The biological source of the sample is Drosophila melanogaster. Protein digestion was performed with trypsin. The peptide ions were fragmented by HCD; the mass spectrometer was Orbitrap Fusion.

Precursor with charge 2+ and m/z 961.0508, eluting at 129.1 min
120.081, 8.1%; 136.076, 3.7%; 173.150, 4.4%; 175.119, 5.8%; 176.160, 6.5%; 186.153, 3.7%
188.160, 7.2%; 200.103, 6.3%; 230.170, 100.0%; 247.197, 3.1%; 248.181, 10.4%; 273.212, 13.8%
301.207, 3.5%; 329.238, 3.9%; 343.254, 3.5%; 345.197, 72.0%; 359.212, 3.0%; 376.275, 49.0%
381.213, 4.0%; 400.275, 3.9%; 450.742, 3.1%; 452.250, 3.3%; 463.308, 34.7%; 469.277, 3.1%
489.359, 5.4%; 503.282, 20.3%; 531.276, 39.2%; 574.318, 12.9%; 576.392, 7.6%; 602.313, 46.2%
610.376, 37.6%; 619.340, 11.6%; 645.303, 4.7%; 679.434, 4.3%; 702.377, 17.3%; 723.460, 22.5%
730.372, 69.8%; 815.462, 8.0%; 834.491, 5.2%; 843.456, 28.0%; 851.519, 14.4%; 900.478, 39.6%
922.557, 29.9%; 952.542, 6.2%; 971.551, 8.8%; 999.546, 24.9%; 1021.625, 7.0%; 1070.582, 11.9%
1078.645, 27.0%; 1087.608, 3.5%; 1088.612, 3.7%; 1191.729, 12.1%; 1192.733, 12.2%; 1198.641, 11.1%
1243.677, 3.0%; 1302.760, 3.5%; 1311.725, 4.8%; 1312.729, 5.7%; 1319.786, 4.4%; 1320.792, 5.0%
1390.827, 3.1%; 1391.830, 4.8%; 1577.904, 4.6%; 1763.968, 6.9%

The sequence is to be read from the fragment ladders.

The precursor ion (m/z 961.0508, charge 2+) has a neutral mass of 1920.087 Da.

Start at 19.018 (water plus a proton) and follow the y series from the C-terminus:
y1 376.275: +357.257 = K(+229.16)
y2 463.308: +87.033 = S
y3 610.376: +147.068 = F
y4 723.460: +113.084 = L/I
y5 851.519: +128.059 = Q
y6 922.557: +71.038 = A
y7 1021.625: +99.068 = V
y8 1078.645: +57.020 = G
y9 1191.729: +113.084 = L/I
y10 1319.786: +128.057 = Q
y11 1390.827: +71.041 = A
How far from the last y ion to MH+? 530.27 = a gap that fits D + W, after taking off the terminal +229.16 (order open)

b series, reading in from the N-terminus, initial value a proton (1.007):
b1 345.197: +344.190 = D with the terminal +229.16
b2 531.276: +186.079 = W
b3 602.313: +71.037 = A
b4 730.372: +128.059 = Q
b5 843.456: +113.084 = L/I
b6 900.478: +57.022 = G
b7 999.546: +99.068 = V
b8 1070.582: +71.036 = A
b9 1198.641: +128.059 = Q
b10 1311.725: +113.084 = L/I
Difference between MH+ less water and the last b ion: 591.36 = an open gap

Peptide: (+229.16)-DWAQLGVAQLFSK(+229.16) | calculated mass: 1920.087 Da. The masses do not tell L from I, so that choice is not read from the ladders.

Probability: 0.99
Ion assignments:
ion	m/z
immonium F	120.08
internal AQ	200.10
tag ion	230.17
b1+	345.20
y1+	376.28
y2+	463.31
a2+	503.28
b2+	531.28
a3+	574.32
b3+	602.31
y3+	610.38
a4+	702.38
y4+	723.46
b4+	730.37
a5+	815.46
y5-NH3+	834.49
b5+	843.46
y5+	851.52
b6+	900.48
y6+	922.56
prec-NH3++	952.54
a7+	971.55
b7+	999.55
y7+	1021.63
b8+	1070.58
y8+	1078.65
y9+	1191.73
y9+ 13C	1192.73
b9+	1198.64
y10-NH3+	1302.76
b10+	1311.73
b10+ 13C	1312.73
y10+	1319.79
y10+ 13C	1320.79
y11+	1390.83
y11+ 13C	1391.83